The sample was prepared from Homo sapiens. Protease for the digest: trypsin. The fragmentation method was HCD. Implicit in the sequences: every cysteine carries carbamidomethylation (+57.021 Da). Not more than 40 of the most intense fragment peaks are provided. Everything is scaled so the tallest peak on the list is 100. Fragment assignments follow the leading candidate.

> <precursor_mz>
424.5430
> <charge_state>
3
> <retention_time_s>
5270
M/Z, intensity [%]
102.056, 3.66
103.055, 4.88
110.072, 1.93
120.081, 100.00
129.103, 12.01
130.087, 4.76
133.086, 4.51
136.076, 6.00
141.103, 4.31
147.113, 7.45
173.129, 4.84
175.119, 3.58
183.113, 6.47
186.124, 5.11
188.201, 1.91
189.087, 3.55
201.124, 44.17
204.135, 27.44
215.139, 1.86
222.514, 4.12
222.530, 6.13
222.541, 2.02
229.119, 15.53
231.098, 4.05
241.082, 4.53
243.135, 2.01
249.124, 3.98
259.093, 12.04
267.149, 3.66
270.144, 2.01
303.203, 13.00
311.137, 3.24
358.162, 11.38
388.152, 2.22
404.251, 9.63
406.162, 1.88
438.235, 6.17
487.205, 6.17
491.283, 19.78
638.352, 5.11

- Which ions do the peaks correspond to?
  147.11: y1+ | 204.14: y2+ | 303.20: y3+ | 404.25: y4+ | 491.28: y5+ | 638.35: y6+ | 229.12: b2+ | 358.16: b3+ | 487.21: b4+ | 129.10: y1-H2O+ | 130.09: y1-NH3+ | 186.12: y2-H2O+ | 201.12: a2+ | 189.09: internal ST | 215.14: internal LE-CO | 231.10: internal EE-CO | 241.08: internal EE-H2O | 243.14: internal LE | 259.09: internal EE | 388.15: internal EEF-H2O | 406.16: internal EEF | 102.06: Imm-E | 120.08: Imm-F

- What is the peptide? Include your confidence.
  {"DLEEFFSTVGK": "99%"}

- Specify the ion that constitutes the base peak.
  The signal at m/z 120.081 is annotated Imm-F: the immonium ion of phenylalanine.

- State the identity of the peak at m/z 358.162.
  m/z 358.162 = b3+; the first 3 residues (DLE), charge 1+.

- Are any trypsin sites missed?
  No site was missed.

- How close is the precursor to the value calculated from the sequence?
  The error is -0.8 ppm relative to the theoretical m/z of 424.5433.